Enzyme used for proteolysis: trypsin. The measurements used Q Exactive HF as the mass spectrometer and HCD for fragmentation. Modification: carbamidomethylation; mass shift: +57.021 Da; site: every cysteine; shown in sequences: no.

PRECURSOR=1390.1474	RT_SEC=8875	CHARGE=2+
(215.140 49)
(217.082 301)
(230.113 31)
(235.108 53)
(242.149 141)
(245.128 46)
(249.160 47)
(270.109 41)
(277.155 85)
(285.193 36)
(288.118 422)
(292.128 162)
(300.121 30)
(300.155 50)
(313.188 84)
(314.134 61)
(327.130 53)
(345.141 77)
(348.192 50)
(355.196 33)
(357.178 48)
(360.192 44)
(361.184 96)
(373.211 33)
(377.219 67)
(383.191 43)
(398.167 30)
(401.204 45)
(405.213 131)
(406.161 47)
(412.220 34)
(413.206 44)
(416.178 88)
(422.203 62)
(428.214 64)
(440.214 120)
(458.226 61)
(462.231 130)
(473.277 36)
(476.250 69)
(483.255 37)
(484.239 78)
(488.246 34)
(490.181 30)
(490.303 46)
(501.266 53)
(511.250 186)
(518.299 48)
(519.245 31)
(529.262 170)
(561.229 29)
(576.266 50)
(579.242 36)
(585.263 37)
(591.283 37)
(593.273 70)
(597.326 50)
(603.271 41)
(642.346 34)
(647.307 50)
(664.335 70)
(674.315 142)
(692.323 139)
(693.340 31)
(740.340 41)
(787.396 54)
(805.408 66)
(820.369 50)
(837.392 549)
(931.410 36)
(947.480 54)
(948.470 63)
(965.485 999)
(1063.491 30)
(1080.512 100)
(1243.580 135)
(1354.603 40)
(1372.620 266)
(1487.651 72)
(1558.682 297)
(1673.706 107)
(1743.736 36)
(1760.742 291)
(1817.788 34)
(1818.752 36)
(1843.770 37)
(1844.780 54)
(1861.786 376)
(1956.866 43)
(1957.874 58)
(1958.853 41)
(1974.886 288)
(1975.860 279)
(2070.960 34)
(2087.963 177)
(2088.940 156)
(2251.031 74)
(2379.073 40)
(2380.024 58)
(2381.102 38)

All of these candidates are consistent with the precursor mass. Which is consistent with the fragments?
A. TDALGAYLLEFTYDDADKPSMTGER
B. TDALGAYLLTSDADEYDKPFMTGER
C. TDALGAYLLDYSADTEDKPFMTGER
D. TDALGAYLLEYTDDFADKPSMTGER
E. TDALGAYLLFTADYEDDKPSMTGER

B (TDALGAYLLTSDADEYDKPFMTGER).

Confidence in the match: 99%
Explained peaks: {"y8+": 965.485, "y7+": 837.392, "b3+": 288.118, "y16+": 1861.786, "b2+": 217.082, "y13+": 1558.682, "y15+": 1760.742, "y17+": 1974.886, "y11+": 1372.620, "b6-H2O+": 511.250, "y18+": 2087.963, "b6+": 529.262, "GAY internal": 292.128, "b7-H2O+": 674.315, "ALG internal": 242.149, "b7+": 692.323, "y10+": 1243.580, "LGAY internal": 405.213, "y4+": 462.231, "b5-H2O+": 440.214, "y14+": 1673.706, "y9+": 1080.512, "y3+": 361.184, "YL internal": 277.155, "ALGA internal": 313.188, "y19+": 2251.031, "y12+": 1487.651, "y5+": 593.273, "b8+": 805.408, "y8-NH3+": 948.470, "b5+": 458.226, "y17-NH3+": 1957.874, "y8-H2O+": 947.480, "y16-NH3+": 1844.780, "b8-H2O+": 787.396, "AY internal": 235.108, "a6+": 501.266, "AYL internal": 348.192, "DAL internal": 300.155, "y7-NH3+": 820.369, "LT internal": 215.140, "DALG internal": 357.178, "YL-CO internal": 249.160, "PF internal": 245.128, "b4+": 401.204, "b4-H2O+": 383.191, "y17-H2O+": 1956.866, "b3-H2O+": 270.109, "y6+": 740.340, "y21+": 2379.073, "y11-H2O+": 1354.603, "y16-H2O+": 1843.770, "y15-NH3+": 1743.736, "y16++": 931.410, "a4+": 373.211, "y9-NH3+": 1063.491}